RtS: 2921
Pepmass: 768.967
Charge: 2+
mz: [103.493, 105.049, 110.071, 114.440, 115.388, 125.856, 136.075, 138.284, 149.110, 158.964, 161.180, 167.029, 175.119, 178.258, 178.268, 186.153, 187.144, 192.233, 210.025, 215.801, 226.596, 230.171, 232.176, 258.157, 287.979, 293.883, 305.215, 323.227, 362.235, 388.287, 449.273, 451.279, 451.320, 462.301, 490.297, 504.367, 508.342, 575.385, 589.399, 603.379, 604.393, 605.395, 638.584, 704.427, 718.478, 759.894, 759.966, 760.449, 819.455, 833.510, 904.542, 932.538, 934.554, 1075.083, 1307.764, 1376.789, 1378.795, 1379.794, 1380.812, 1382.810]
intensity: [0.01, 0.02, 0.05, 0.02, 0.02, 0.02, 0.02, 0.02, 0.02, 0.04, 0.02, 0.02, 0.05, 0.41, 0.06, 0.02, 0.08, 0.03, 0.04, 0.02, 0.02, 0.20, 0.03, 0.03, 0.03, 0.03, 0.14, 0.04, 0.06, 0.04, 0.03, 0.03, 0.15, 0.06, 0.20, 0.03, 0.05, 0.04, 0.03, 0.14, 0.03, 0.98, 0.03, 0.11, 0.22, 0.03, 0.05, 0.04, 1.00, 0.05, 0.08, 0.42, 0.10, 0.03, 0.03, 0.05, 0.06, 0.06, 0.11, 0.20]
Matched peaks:
| m/z | ion |
|---|---|
| 305.215 | whole tag |
| 362.235 | b1 |
| 451.320 | y1 |
| 462.301 | a2 |
| 490.297 | b2 |
| 508.342 | y2 |
| 575.385 | a3 |
| 603.379 | b3 |
| 605.395 | y3 |
| 704.427 | b4 |
| 718.478 | y4 |
| 759.966 | precursor-H2O²⁺ |
| 760.449 | precursor-NH3²⁺ |
| 819.455 | b5 |
| 833.510 | y5 |
| 904.542 | a6 |
| 932.538 | b6 |
| 934.554 | y6 |
Proposed sequence: (tmtpro)-GQLTDIPGK(tmtpro)
Confidence: high, 99%
Competing matches: none
Chemical formula: C56[13C]14H119N13[15N]4O20 | Calculated mass: 1535.9168 Da | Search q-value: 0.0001 | Protein: Lysophospholipid acyltransferase 5 (Lpcat3, Q91V01) | Species: Mus musculus | Neutral mass: 1535.919 Da | Order not shown by the fragments: none

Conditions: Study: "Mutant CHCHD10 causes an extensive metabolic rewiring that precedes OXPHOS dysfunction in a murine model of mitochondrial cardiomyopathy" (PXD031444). The sample was taken from Mus musculus. The study asks how mutant CHCHD10 drives metabolic rewiring and the mitochondrial integrated stress response in the heart before bioenergetic failure. Heart tissue from CHCHD10 knock-in mutant mice and wild-type controls was profiled by proteomics. Sample details: material: heart. Peptides were generated by digestion with trypsin. Mass spectrometer: Orbitrap Fusion Lumos. Fragmentation method: HCD.